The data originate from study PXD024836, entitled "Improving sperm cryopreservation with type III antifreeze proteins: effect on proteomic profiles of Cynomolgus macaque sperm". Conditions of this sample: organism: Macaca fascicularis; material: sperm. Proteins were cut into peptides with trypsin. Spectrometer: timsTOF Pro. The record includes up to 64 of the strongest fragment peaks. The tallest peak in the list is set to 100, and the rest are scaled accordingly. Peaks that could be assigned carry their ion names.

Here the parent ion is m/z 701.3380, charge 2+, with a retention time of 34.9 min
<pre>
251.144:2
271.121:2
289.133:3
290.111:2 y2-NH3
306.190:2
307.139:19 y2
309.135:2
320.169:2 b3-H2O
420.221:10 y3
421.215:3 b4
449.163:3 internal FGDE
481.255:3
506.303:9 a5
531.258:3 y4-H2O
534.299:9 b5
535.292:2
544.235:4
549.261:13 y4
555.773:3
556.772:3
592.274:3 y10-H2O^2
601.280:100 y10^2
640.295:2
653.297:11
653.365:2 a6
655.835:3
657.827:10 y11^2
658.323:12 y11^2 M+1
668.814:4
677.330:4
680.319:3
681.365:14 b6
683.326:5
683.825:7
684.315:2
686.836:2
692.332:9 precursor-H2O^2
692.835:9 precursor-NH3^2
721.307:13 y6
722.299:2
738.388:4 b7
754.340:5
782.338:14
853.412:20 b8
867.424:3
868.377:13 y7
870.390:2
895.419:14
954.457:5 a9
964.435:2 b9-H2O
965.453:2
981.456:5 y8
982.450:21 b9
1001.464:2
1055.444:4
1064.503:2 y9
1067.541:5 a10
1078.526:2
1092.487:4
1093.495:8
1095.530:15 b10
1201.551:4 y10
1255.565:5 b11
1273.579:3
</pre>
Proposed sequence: SLHT[Dehydrated]LFGDELC[Carbamidomethyl]K [probable, 90%]
Mods: dehydration on T4 and carbamidomethylation on C11; Calculated monoisotopic mass: 1400.6758 Da; Explained intensity: 72%; Bond coverage: 11 of 11; Neutral mass: 1400.661 Da; Stretches of unproven order: none